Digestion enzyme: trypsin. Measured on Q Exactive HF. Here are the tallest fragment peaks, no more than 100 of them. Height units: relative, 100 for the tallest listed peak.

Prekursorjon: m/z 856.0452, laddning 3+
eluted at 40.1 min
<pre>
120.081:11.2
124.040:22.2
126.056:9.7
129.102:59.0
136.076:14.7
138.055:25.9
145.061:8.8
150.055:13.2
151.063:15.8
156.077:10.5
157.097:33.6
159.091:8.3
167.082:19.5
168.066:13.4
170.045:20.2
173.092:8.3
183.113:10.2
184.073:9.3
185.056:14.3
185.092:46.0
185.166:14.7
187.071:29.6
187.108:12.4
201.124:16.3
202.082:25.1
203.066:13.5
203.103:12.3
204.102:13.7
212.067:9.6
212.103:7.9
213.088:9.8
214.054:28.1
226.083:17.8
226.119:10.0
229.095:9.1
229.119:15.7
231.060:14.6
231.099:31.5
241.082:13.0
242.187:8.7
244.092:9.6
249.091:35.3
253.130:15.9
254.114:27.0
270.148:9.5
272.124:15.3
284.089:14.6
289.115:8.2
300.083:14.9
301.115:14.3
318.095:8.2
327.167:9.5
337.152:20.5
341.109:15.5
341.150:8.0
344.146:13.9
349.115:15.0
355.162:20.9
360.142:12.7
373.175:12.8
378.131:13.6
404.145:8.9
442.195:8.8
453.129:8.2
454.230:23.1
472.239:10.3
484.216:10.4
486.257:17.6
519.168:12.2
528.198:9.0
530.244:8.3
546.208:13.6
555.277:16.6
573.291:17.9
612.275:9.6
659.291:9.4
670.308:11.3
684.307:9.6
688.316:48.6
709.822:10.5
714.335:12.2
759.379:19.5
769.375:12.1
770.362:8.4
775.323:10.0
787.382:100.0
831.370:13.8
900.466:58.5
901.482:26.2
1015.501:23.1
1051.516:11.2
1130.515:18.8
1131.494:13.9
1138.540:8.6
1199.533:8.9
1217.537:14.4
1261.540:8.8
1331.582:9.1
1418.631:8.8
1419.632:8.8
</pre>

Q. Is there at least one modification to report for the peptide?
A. No modification to report.

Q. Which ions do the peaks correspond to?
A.
- y2 +NA, 204.102
- b2 +KL, 242.187
- b4 +ED, 486.257
- b5 +S, 573.291
- b6 +D, 688.316
- b7 +V, 787.382
- b8 +I, 900.466
- b9 +D, 1015.501
- b10 +D, 1130.515
- b11 +S, 1217.537
- b12 +N, 1331.582
- b13 +S, 1418.631
- b13++, 709.822
- y2-NH3, 187.071
- y3-NH3, 301.115
- y11-NH3, 1131.494
- b5-H2O, 555.277
- b6-H2O, 670.308
- b7-H2O, 769.375
- b7-NH3, 770.362
- b11-H2O, 1199.533
- int SPS-H2O, 254.114
- int SPS, 272.124
- int SNS, 289.115
- int DSD-H2O, 300.083
- int DSD, 318.095
- int IDD, 344.146
- int TEE, 360.142
- int PSST, 373.175
- int DSNS, 404.145
- int PSSTV, 472.239
- b13 isotope, 1419.632

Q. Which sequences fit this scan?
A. KLEDSDVIDDSNSPSSTVTEENNA - 0.99

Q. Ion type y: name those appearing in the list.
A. y2.

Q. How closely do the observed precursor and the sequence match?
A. Calculation gives m/z 856.0473, hence an error of -2.5 ppm.

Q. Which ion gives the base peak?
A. m/z 787.382 is labelled b7, which refers to the first 7 residues (KLEDSDV), charge 1+.

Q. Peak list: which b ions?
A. b2, b4, b5, b6, b7, b8, b9, b10, b11, b12 and b13.